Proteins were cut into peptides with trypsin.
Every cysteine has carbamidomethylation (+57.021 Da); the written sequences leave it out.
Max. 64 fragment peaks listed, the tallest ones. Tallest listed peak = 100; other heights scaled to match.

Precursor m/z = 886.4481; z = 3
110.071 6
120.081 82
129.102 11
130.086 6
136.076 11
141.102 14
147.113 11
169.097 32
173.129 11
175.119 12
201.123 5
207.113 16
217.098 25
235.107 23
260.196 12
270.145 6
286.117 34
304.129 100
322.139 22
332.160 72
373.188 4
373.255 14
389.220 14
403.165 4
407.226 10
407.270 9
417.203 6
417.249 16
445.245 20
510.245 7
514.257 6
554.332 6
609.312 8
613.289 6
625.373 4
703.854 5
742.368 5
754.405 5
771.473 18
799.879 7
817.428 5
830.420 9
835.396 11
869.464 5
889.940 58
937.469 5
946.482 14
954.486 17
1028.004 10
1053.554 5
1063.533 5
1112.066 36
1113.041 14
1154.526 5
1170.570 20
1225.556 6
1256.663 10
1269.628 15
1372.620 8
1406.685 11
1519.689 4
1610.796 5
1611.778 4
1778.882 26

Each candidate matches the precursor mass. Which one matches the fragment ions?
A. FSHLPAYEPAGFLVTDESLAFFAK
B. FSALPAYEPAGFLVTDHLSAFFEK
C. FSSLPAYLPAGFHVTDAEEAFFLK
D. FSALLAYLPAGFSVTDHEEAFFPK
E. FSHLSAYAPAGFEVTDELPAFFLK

Candidate C.

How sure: 99%
Ion assignments: b3-H2O = 304.129 | immonium F = 120.081 | internal-PAY = 332.160 | y16++ = 889.940 | y20++ = 1112.066 | internal-PA = 169.097 | y16 = 1778.882 | b2-H2O = 217.098 | b2 = 235.107 | b3 = 322.139 | y10 = 1170.570 | internal-LPAY = 445.245 | y8 = 954.486 | a2 = 207.113 | y11 = 1269.628 | y17++ = 946.482 | internal-PA-CO = 141.102 | y2 = 260.196 | y1-H2O = 129.102 | immonium Y = 136.076 | y1 = 147.113 | y12 = 1406.685 | internal-SL-CO = 173.129 | y18++ = 1028.004 | y3 = 407.270 | internal-PAGFHV = 609.312 | internal-PAGFH = 510.245 | immonium H = 110.071 | y1-NH3 = 130.086 | b5-H2O = 514.257 | y4 = 554.332 | y12++ = 703.854 | y19++ = 1063.533 | y6 = 754.405 | y14 = 1610.796 | y8-NH3 = 937.469 | internal-SL = 201.123 | internal-PAGF = 373.188 | y5 = 625.373